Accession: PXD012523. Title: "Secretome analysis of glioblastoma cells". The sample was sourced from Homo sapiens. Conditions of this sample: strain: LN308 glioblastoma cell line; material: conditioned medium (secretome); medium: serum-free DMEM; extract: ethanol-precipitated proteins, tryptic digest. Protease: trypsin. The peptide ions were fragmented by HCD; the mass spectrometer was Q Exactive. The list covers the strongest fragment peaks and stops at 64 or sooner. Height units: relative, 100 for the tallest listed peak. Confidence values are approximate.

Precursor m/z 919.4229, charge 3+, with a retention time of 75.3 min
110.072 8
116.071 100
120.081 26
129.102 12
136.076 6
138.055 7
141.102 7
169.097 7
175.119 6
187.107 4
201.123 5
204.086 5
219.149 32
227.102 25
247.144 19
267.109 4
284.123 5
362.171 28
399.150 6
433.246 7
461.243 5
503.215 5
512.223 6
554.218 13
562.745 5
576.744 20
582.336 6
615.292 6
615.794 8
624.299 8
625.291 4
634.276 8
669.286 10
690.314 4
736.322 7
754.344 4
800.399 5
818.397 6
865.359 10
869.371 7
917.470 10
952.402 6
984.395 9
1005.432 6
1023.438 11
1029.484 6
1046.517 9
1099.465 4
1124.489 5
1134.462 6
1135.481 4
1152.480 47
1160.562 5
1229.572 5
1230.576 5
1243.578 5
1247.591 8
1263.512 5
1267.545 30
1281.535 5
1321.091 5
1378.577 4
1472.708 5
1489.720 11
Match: VFDVNDKVENSLEPADDTVHESAEP [0.99]
Modified residues: none | Formula: C117H178N30O47 | Mass error: +0.3 ppm | Share of listed intensity explained: 75% | Backbone bonds with an ion: 13 of 24 | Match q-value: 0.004 | Source protein: Ephrin-A5 (EFNA5, P52803) | Organism: Homo sapiens | Peptide ends: one end was not made by the enzyme
Peak assignments:
110.072  imm H
116.071  y1
120.081  imm F
141.102  internal PA-CO
169.097  internal PA
201.123  internal SL
219.149  a2
227.102  y2-H2O
247.144  b2
267.109  internal HE
284.123  internal PAD
362.171  b3
399.150  internal PADD
433.246  a4
461.243  b4
576.744  y11-H2O^2
615.292  b11-H2O^2
615.794  b11-NH3^2
624.299  b11^2
634.276  y12^2
669.286  y6
690.314  b6
800.399  b7-H2O
818.397  b7
917.470  b8
1029.484  b9-NH3
1046.517  b9
1099.465  y10
1152.480  y11-H2O
1160.562  b10
1229.572  b11-H2O
1230.576  b11-NH3
1247.591  b11
1267.545  y12
1321.091  b24^2
1378.577  y13-H2O
1472.708  b13-NH3
1489.720  b13